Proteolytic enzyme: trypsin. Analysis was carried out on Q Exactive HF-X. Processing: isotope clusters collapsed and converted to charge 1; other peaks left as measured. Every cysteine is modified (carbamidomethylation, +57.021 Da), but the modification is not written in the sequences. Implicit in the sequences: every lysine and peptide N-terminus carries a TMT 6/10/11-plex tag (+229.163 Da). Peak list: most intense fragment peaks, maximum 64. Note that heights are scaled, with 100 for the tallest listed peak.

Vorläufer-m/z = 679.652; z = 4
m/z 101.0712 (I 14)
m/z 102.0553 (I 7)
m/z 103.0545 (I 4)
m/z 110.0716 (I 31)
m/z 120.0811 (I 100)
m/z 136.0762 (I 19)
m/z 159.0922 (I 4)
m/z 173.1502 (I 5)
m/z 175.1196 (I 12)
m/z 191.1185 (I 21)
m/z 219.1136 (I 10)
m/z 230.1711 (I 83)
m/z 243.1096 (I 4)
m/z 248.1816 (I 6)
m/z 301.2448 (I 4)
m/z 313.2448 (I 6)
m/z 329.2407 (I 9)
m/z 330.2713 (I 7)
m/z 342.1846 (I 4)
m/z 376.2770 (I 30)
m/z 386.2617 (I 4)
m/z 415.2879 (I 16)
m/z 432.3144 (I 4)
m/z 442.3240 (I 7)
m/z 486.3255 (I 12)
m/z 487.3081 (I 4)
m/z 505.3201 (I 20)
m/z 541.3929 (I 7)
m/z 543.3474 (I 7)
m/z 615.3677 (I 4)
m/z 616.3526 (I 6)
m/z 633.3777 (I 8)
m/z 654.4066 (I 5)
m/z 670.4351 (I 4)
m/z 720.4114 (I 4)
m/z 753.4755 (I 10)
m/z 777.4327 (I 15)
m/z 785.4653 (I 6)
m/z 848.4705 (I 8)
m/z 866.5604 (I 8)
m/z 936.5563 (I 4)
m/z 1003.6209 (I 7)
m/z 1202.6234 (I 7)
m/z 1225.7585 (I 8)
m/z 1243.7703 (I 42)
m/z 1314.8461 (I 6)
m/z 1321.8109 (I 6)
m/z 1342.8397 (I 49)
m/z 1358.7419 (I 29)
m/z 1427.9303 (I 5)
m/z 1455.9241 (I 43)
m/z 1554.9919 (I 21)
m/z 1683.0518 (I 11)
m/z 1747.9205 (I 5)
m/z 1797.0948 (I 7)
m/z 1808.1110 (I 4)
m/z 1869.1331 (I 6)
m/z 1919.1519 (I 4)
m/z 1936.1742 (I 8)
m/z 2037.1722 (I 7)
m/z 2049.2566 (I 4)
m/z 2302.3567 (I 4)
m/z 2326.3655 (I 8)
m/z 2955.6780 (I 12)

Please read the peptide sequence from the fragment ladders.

The precursor is at m/z 679.652, its charge is 4+, and its neutral mass is 2714.579 Da.

y ions, from the C-terminus, starting at water plus a proton (19.018):
y1 376.2770: +357.2592 = K(+229.16)
y2 505.3201: +129.0431 = E
y3 633.3777: +128.0576 = Q
y4 720.4114: +87.0337 = S
y5 777.4327: +57.0213 = G
y6 848.4705: +71.0378 = A
Subtracting the last y ion from MH+: 1867.12 = residues not identified by this step

From the N-terminus, the b series, with one proton (1.007) as its origin:
b1 329.2407: +328.2334 = V with the terminal +229.16
b2 442.3240: +113.0833 = L/I
b3 541.3929: +99.0689 = V
b4 670.4351: +129.0422 = E
b5 785.4653: +115.0302 = D
b7 1243.7703: +458.3050 = tentatively K(+229.16) + T, order unknown
b8 1342.8397: +99.0694 = V
b9 1455.9241: +113.0844 = L/I
b10 1554.9919: +99.0678 = V
b11 1683.0518: +128.0599 = Q
b12 1797.0948: +114.0430 = N

b 1797.0948 plus y 848.4705 differs from the neutral mass plus two protons by 71.03 = A

These singly charged ions give only part of the sequence: VLVED[458.3050 Da]VLVQNAAGSQEK. Leu and Ile weigh the same, so both are written L.

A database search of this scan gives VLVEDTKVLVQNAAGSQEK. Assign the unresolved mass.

The gap of 458.3050 is TK[TMT6plex], calculated 458.306.
The peptide's calculated mass is 2714.579 Da.

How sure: very high
Identified fragments: 230.1711 intact tag; 1342.8397 b_8; 1455.9241 b_9; 1243.7703 b_7; 376.2770 y_1; 1554.9919 b_10; 505.3201 y_2; 777.4327 y_5; 101.0712 Q immonium; 1683.0518 b_11; 329.2407 b_1; 1225.7585 b_7-18; 633.3777 y_3; 848.4705 y_6; 442.3240 b_2; 1797.0948 b_12; 102.0553 E immonium; 541.3929 b_3; 1314.8461 a_8; 785.4653 b_5; 616.3526 y_3-17; 1427.9303 a_9; 720.4114 y_4; 670.4351 b_4; 487.3081 y_2-18; 301.2448 a_1; 615.3677 y_3-18